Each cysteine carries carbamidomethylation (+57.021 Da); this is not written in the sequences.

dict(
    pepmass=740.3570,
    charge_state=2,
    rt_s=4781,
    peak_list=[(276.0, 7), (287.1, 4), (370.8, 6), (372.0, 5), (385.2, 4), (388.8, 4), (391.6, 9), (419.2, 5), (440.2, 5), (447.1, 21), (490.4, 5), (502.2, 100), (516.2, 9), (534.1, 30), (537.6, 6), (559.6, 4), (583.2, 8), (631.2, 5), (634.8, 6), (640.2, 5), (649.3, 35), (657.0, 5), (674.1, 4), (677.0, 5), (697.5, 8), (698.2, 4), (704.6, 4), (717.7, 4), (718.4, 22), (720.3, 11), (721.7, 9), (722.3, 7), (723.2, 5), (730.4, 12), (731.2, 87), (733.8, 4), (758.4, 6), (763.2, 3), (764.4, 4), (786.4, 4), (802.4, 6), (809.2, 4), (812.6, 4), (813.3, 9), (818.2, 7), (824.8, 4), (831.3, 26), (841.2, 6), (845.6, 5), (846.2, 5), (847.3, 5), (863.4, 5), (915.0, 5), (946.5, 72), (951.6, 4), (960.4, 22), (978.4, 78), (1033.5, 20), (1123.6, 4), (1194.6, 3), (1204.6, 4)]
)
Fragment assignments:
ion	m/z
y4	502.2
precursor-H2O²⁺	731.2
b9	978.4
y8	946.5
y5	649.3
b5	534.1
b8	831.3
b9-H2O	960.4
b4	447.1
y9	1033.5
y6	720.3
b8-H2O	813.3
b5-H2O	516.2
y10²⁺	583.2
y2	276.0
y11²⁺	640.2
a4	419.2
b11	1204.6
First choice: LSDMSPEAFPEEK
ID confidence: 0.99
Lower-ranked matches: nothing close
Modifications: none
Molecular formula: C64H98N14O24S
Calculated monoisotopic mass: 1478.6599 Da
Mass error: +26.7 ppm
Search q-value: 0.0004
Protein match: Type I restriction enzyme R protein N-terminal domain-containing protein (dsmv_3216, S7TCA8)
Protein positions: 144-156
Taxon: Desulfococcus multivorans
Precursor neutral mass: 1478.699 Da
Order not fixed by the main ion series: L1-S2, P6-E7, P10-E11, E12-K13

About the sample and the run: The sample derives from Desulfococcus multivorans DSM 2059. Conditions of this sample: strain: 1be1 (DSM 2059); material: cells; extract: whole-cell lysate, tryptic digest (soluble proteins, shotgun). Cleaved with trypsin. The experiment used Bruker Daltonics amaZon series as its mass spectrometer. Low-resolution MS/MS; allow 0.5 m/z on fragment masses.